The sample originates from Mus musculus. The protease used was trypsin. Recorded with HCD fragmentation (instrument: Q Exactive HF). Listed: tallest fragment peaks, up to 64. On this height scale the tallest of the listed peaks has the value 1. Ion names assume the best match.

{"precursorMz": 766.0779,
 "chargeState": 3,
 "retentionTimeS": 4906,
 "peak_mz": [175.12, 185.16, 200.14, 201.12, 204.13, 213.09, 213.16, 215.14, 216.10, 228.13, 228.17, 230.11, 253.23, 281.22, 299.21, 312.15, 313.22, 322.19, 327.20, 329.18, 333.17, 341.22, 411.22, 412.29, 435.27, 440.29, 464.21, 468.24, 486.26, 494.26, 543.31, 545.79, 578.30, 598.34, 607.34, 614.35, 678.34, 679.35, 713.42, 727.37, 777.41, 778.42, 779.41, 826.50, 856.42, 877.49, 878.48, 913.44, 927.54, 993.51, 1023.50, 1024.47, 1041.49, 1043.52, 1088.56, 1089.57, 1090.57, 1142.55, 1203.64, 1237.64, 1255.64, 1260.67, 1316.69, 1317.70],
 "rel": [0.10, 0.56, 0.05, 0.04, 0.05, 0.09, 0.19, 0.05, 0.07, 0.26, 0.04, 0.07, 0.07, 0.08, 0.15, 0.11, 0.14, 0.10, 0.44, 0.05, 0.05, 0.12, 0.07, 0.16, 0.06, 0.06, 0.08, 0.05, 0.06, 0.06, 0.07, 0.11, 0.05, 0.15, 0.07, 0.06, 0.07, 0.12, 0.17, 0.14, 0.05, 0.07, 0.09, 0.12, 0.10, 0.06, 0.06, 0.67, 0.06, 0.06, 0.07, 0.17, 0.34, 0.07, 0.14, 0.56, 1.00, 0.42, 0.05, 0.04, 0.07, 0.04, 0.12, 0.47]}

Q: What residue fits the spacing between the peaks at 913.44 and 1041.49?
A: The residue mass of glutamine (Q) is 128.06, which matches the gap of 128.05.

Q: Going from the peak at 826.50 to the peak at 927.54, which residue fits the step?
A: Gap 101.04: threonine (T), residue mass 101.05.

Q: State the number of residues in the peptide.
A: 20 amino acid residues.

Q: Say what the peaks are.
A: 175.12 y1 +R, 322.19 y2 +F, 435.27 y3 +L, 598.34 y4 +Y, 727.37 y5 +E, 856.42 y6 +E, 913.44 y7 +G, 1041.49 y8 +Q, 1142.55 y9 +T, 1255.64 y10 +L, 228.17 b2 +VK, 543.31 b5 +SLD, 614.35 b6 +A, 713.42 b7 +V, 826.50 b8 +I, 927.54 b9 +T, 1023.50 y8-H2O, 1024.47 y8-NH3, 1090.57 y19-NH3++, 185.16 int VI-CO, 200.14 int NL-CO, 201.12 int SL, 213.16 int VI, 215.14 int IT, 216.10 int TN, 228.13 int NL, 230.11 int TQ, 329.18 int ITN

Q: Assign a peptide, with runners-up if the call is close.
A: VKSLDAVITNLTQGEEYLFR (confident)